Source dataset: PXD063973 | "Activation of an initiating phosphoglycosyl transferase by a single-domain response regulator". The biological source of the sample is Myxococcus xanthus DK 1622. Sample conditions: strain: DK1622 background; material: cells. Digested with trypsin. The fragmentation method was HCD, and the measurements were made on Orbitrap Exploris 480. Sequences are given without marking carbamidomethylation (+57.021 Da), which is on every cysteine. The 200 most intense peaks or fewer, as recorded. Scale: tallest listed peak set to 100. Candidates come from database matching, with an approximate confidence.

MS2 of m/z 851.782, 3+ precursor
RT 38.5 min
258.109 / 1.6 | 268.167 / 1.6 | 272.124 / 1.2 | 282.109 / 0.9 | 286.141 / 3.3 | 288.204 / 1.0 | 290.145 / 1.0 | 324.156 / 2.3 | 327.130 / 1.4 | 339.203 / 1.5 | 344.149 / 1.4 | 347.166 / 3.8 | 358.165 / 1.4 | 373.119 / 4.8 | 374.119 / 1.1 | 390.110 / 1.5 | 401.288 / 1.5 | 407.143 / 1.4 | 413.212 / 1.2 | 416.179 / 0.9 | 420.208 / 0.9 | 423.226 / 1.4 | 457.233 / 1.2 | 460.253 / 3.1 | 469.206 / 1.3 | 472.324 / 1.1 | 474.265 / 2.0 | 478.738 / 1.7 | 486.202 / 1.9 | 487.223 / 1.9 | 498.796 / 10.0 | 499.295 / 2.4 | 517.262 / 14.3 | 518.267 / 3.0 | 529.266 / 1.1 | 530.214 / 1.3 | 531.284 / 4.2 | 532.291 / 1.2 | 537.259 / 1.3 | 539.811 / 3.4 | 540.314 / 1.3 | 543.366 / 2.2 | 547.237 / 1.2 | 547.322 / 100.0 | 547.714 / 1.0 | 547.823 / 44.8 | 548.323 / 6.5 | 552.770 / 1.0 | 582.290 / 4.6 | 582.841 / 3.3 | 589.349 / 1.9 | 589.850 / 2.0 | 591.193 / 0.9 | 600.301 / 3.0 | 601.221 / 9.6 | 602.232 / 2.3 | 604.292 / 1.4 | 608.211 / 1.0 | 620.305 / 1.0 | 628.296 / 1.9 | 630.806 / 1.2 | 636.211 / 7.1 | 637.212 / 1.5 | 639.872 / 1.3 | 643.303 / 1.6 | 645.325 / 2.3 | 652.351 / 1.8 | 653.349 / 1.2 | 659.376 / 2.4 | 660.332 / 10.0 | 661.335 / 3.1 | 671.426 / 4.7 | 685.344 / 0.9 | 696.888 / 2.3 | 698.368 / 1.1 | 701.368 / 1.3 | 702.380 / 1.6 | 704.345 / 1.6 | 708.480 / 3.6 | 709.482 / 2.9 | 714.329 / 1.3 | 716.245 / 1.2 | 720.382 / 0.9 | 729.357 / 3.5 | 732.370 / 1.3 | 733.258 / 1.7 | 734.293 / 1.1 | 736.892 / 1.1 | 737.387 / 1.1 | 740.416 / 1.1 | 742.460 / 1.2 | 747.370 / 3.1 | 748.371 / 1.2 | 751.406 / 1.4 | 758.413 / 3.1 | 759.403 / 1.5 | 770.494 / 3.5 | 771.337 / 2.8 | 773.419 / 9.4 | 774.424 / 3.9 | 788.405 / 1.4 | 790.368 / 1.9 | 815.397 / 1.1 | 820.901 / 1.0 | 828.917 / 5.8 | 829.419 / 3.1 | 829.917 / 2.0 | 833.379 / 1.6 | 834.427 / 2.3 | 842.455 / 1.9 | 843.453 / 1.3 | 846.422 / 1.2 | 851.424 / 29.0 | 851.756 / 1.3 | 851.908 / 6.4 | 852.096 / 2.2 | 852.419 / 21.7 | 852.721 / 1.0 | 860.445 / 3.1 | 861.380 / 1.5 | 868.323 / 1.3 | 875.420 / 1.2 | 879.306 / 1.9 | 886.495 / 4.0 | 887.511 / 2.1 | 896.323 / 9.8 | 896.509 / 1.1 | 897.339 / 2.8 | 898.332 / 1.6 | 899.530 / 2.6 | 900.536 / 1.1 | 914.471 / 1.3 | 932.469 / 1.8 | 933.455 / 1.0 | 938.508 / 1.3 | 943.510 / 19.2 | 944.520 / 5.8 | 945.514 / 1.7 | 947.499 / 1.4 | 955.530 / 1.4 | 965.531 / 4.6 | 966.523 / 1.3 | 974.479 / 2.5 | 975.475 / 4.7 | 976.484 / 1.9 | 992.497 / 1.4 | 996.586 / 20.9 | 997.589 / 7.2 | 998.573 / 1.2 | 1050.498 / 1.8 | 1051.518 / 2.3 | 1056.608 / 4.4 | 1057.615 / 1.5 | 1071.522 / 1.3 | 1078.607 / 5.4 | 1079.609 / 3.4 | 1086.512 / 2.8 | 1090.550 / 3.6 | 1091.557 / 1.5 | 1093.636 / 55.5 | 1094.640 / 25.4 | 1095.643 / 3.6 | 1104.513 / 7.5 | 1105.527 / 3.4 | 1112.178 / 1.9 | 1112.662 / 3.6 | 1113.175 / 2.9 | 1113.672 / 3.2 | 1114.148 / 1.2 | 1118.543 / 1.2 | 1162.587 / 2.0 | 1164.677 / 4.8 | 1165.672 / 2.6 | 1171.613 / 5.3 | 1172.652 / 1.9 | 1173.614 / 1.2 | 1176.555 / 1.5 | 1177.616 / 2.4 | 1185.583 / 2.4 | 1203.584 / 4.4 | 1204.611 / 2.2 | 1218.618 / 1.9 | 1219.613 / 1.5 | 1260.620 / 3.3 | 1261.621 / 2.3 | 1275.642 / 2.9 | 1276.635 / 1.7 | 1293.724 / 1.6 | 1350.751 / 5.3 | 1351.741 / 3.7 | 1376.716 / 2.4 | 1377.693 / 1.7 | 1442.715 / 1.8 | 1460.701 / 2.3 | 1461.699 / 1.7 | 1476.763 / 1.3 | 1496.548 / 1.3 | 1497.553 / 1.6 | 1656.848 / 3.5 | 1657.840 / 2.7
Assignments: internal-AEG = 258.109, b3 = 272.124, internal-EVG = 286.141, y2 = 288.204, internal-PPE = 324.156, internal-DEV = 344.149, y3 = 401.288, internal-PPEV = 423.226, internal-LDEV = 457.233, b6-H2O = 469.206, y4 = 472.324, b6 = 487.223, y9²⁺ = 498.796, y9²⁺ isotope = 499.295, y5 = 543.366, y10²⁺ = 547.322, y10²⁺ isotope = 547.823, y10²⁺ 2nd isotope = 548.323, b7-H2O = 582.290, y11²⁺ = 582.841, b7 = 600.301, y6 = 671.426, b8-H2O = 729.357, b8 = 747.370, b8 isotope = 748.371, y7 = 770.494, b9-H2O = 842.455, b9-H2O isotope = 843.453, b9 = 860.445, y8 = 899.530, y8 isotope = 900.536, b10 = 975.475, b10 isotope = 976.484, y9 = 996.586, y9 isotope = 997.589, b11-H2O = 1086.512, y10 = 1093.636, y10 isotope = 1094.640, y10 2nd isotope = 1095.643, b11 = 1104.513, y11 = 1164.677, y11 isotope = 1165.672, b12-H2O = 1185.583, b12 = 1203.584, b13 = 1260.620, b13 isotope = 1261.621, y12 = 1293.724, y13 = 1350.751, b15 = 1460.701, b15 isotope = 1461.699
Peptide matches: {"AAEGGTLFLDEVGEAPPEVQAALLR": 0.99}
Modified residues: none
Explained intensity: 48%
Species: Myxococcus xanthus
Neutral mass: 2552.324 Da
Likely interfering peptide: M(+15.99)VCDNPYPCDLDLGLIEAIGDR, 3+, precursor 851.38. Ions: y2 = 290.145, y3 = 347.166, b3 = 407.143, y4 = 460.253, b5 = 636.211, y6 = 660.332, y7 = 773.419, y10 = 1056.608, b12 = 1496.548